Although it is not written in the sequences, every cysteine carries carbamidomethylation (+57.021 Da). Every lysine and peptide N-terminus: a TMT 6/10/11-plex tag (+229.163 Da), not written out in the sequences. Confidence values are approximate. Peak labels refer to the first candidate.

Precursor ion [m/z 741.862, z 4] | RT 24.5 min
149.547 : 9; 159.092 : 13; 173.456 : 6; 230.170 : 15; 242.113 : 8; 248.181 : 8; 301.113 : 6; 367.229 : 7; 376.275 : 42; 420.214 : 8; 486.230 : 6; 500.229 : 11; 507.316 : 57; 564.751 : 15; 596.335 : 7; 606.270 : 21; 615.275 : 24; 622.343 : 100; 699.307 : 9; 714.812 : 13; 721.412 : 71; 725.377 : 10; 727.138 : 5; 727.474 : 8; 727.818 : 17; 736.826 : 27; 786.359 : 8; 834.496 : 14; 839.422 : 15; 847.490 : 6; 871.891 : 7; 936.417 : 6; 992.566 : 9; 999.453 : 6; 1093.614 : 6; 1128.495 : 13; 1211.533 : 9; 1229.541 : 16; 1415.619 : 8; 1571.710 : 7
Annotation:
- imm(W), 159.092
- whole tag, 230.170
- internal-NGE, 301.113
- b1, 367.229
- y1, 376.275
- b5^2, 420.214
- b6^2, 500.229
- y2, 507.316
- b7^2, 564.751
- b3, 596.335
- b8-H2O^2, 606.270
- b8^2, 615.275
- y3, 622.343
- b9-H2O^2, 699.307
- y4, 721.412
- b4, 725.377
- b10-H2O^2, 727.818
- b10^2, 736.826
- b11^2, 786.359
- y5, 834.496
- b5, 839.422
- b13^2, 871.891
- b14^2, 936.417
- y7, 992.566
- b6, 999.453
- y8, 1093.614
- b7, 1128.495
- b8-H2O, 1211.533
- b8, 1229.541
- b9, 1415.619
- b11, 1571.710
Suggested sequence: HTQENCETWGVNGETGTLVDMK
Posterior probability: 99%
Matched intensity: 90% | Cleavages seen: 18 of 21 | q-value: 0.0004 | Neutral mass: 2963.419 Da

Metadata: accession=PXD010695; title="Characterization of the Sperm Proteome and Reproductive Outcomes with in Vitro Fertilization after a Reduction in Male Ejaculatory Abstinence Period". Organism(s): Homo sapiens. Conditions of this sample: material: sperm from semen; clinical group: normal. Digestion enzyme: trypsin. Mass spectrometer: Orbitrap Fusion. Fragmentation method: HCD.